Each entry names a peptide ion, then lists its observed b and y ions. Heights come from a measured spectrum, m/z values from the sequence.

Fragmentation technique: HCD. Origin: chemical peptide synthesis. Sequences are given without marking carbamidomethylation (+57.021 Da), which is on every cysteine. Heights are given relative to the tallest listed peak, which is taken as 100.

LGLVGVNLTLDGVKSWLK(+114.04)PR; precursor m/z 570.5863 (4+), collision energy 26
    [171.113,7.00] "b2"
    [272.172,13.00] "y2"
    [284.197,14.00] "b3"
    [314.200,2.00] "y4++"
    [383.265,9.00] "b4"
    [440.287,7.00] "b5"
    [471.605,4.00] "y11+++"
    [505.288,3.00] "y12+++"
    [514.310,8.00] "y3"
    [514.804,6.00] "y7++"
    [539.355,11.00] "b6"
    [542.982,1.00] "y13+++"
    [564.338,3.00] "y8++"
    [580.997,4.00] "y14+++"
    [592.849,27.00] "y9++"
    [633.027,2.00] "y16+++"
    [650.362,89.01] "y10++"
    [653.398,24.00] "b7"
    [666.049,10.00] "y17+++"
    [703.744,2.00] "y18+++"
    [706.904,100.00] "y11++"
    [722.751,1.00] "y19+++"
    [757.428,89.99] "y12++"
    [766.482,9.00] "b8"
    [813.473,4.00] "y5"
    [813.970,18.01] "y13++"
    [867.530,5.00] "b9"
    [870.991,22.00] "y14++"
    [900.505,9.00] "y6"
    [920.526,2.00] "y15++"
    [949.036,14.00] "y16++"
    [998.571,3.00] "y17++"
    [1028.600,3.00] "y7"

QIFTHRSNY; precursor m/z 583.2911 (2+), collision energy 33
    [182.081,12.00] "y1"
    [242.150,6.00] "b2"
    [338.662,6.00] "y5++"
    [389.186,7.00] "y6++"
    [462.720,11.00] "y7++"
    [492.754,9.00] "b8++"
    [539.257,16.00] "y4"
    [676.316,33.01] "y5"
    [777.364,43.99] "y6"
    [924.432,100.00] "y7"
    [1037.516,5.00] "y8"

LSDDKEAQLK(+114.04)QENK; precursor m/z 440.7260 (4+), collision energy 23
    [147.113,3.00] "y1"
    [201.123,10.00] "b2"
    [261.156,8.00] "y2"
    [316.150,3.00] "b3"
    [380.701,5.00] "y5++"
    [390.198,5.00] "y3"
    [414.882,6.00] "b10+++"
    [437.243,6.00] "y6++"
    [443.909,1.00] "y10+++"
    [444.209,3.00] "b8++"
    [457.569,1.00] "b11+++"
    [482.251,12.00] "y11+++"
    [500.583,1.00] "b12+++"
    [500.751,1.00] "b9++"
    [518.257,14.00] "y4"
    [520.594,28.00] "y12+++"
    [536.791,2.00] "y8++"
    [538.597,2.00] "b13+++"
    [549.604,100.00] "y13+++"
    [601.312,1.00] "y9++"
    [665.360,1.00] "y10++"
    [722.873,3.00] "y11++"
    [760.395,5.00] "y5"
    [780.387,1.00] "y12++"
    [873.479,2.00] "y6"
    [887.411,3.00] "b8"

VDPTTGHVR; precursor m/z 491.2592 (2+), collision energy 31
    [175.119,13.00] "y1"
    [215.103,12.00] "b2"
    [274.187,2.00] "y2"
    [285.161,2.00] "y5++"
    [335.685,4.00] "y6++"
    [384.212,100.00] "y7++"
    [411.246,3.00] "y3"
    [441.725,17.00] "y8++"
    [468.268,9.00] "y4"
    [569.315,26.00] "y5"
    [670.363,21.00] "y6"
    [767.416,37.99] "y7"
    [882.443,5.00] "y8"

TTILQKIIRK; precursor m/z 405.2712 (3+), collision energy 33
    [147.113,43.99] "y1"
    [203.103,23.00] "b2"
    [265.195,5.00] "y4++"
    [303.214,13.00] "y2"
    [316.187,3.00] "b3"
    [329.242,7.00] "y5++"
    [393.271,14.00] "y6++"
    [416.298,49.00] "y3"
    [449.813,66.02] "y7++"
    [506.355,35.01] "y8++"
    [529.382,100.00] "y4"
    [556.879,28.00] "y9++"
    [657.477,95.02] "y5"
    [785.536,73.00] "y6"
    [898.620,38.99] "y7"

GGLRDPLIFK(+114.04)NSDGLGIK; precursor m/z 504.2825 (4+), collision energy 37
    [115.050,8.00] "b2"
    [147.113,81.98] "y1"
    [159.113,9.00] "y3++"
    [228.134,12.00] "b3"
    [250.135,7.00] "b5++"
    [260.197,25.00] "y2"
    [298.661,14.00] "b6++"
    [317.218,26.00] "y3"
    [384.235,10.00] "b4"
    [487.324,40.99] "y5"
    [499.262,50.98] "b5"
    [523.285,14.00] "y9++"
    [596.315,37.99] "b6"
    [596.820,18.01] "y10++"
    [602.351,28.00] "y6"
    [663.370,32.01] "b11++"
    [689.383,38.99] "y7"
    [709.399,100.00] "b7"
    [803.426,56.01] "y8"
    [1045.564,15.00] "y9"

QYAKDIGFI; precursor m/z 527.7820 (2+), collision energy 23
    [132.102,100.00] "y1"
    [279.170,35.01] "y2"
    [292.129,13.00] "b2"
    [336.192,12.00] "y3"
    [449.276,29.00] "y4"
    [462.235,29.00] "b8++"
    [719.372,14.00] "b6"
    [763.435,37.99] "y7"
    [776.394,12.00] "b7"
    [923.462,26.00] "b8"
    [926.498,8.00] "y8"

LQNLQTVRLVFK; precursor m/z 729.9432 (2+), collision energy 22
    [147.113,25.00] "y1"
    [242.150,36.01] "b2"
    [294.181,87.99] "y2"
    [356.193,23.00] "b3"
    [393.250,5.00] "y3"
    [469.277,15.00] "b4"
    [477.280,4.00] "b8++"
    [506.334,4.00] "y4"
    [533.822,29.00] "b9++"
    [583.356,100.00] "b10++"
    [597.336,11.00] "b5"
    [609.372,22.00] "y10++"
    [656.890,14.00] "b11++"
    [662.435,16.00] "y5"
    [673.401,18.01] "y11++"
    [698.383,3.00] "b6"
    [761.503,11.00] "y6"
    [862.551,22.00] "y7"
    [953.553,5.00] "b8"
    [990.609,29.00] "y8"
    [1103.693,5.00] "y9"
    [1165.705,72.02] "b10"
    [1217.736,24.00] "y10"
    [1312.774,18.01] "b11"

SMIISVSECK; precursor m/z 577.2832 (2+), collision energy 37
    [147.113,24.00] "y1"
    [219.080,100.00] "b2"
    [307.143,91.99] "y2"
    [332.164,30.00] "b3"
    [436.186,15.00] "y3"
    [523.218,66.02] "y4"
    [622.286,21.00] "y5"
    [709.319,89.99] "y6"
    [822.403,56.01] "y7"
    [935.487,18.01] "y8"

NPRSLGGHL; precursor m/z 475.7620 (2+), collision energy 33
    [132.102,2.00] "y1"
    [269.161,14.00] "y2"
    [326.182,3.00] "y3"
    [341.685,1.00] "b7++"
    [368.204,3.00] "b3"
    [383.204,6.00] "y4"
    [410.215,32.01] "b8++"
    [418.741,8.00] "y8++"
    [455.236,2.00] "b4"
    [568.320,7.00] "b5"
    [583.320,4.00] "y6"
    [625.342,9.00] "b6"
    [682.363,100.00] "b7"
    [739.421,1.00] "y7"
    [819.422,8.00] "b8"
    [836.474,2.00] "y8"

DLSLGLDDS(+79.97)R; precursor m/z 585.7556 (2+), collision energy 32
    [175.119,75.98] "y1"
    [229.118,93.02] "b2"
    [316.150,52.98] "b3"
    [572.171,18.99] "y4"
    [685.255,20.00] "y5"
    [742.277,100.00] "y6"
    [855.361,25.00] "y7"
    [942.393,48.00] "y8"